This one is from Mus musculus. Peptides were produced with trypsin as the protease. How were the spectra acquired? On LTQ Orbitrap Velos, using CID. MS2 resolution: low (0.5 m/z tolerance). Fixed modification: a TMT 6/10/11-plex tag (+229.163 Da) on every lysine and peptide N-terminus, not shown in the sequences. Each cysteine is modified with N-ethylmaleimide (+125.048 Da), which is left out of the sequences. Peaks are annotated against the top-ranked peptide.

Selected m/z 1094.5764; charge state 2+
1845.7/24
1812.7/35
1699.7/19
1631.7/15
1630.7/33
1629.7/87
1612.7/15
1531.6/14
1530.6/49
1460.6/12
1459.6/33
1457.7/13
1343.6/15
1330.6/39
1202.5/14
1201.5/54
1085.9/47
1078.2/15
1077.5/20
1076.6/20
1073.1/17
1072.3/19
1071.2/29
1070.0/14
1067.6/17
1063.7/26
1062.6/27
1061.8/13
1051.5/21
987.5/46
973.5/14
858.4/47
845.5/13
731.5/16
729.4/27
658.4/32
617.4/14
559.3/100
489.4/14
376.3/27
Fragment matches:
376.3  y1 +K
489.4  y2 +L
617.4  y3 +Q
731.5  y4 +N
845.5  y5 +N
973.5  y6 +Q
1201.5  y7 +C
1330.6  y8 +E
1459.6  y9 +E
1530.6  y10 +A
1629.7  y11 +V
1845.7  y13 +TD
559.3  b3 +LTD
658.4  b4 +V
729.4  b5 +A
858.4  b6 +E
987.5  b7 +E
1343.6  b9 +CQ
1457.7  b10 +N
1699.7  b12 +NQ
1812.7  b13 +L
1612.7  y11-NH3
1085.9  parent-H2O(2+)
1202.5  y7 isotope
1460.6  y9 isotope
1531.6  y10 isotope
1630.7  y11 isotope
Peptide call: LTDVAEECQNNQLK
How sure: very high, 99%
Could also be: none found
Elemental formula: C87[13C]8H156N22[15N]2O32S
Precursor error: +6.2 ppm
Matched intensity: 77%
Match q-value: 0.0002
Neutral mass: 2187.138 Da
Stretches of unproven order: T2-D3